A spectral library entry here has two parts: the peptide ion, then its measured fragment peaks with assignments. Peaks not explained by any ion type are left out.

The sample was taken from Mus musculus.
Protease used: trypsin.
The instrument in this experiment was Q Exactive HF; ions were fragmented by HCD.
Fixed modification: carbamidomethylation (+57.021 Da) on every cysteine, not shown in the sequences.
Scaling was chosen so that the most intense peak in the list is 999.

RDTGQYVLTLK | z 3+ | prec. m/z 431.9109
101.07 147 Imm-Q
129.10 587 y1-18
130.09 235 y1-17
136.08 999 Imm-Y
147.11 499 y1
187.14 183 internal-LT-28
215.14 112 internal-LT
260.20 357 y2
361.24 279 y3
373.18 125 b3
430.20 384 b4
456.32 112 y4-18
474.33 554 y4
530.27 178 a5
558.26 715 b5
573.40 306 y5
693.34 186 a6
704.30 135 b6-17
721.33 290 b6
736.46 229 y6
Certainty: 99%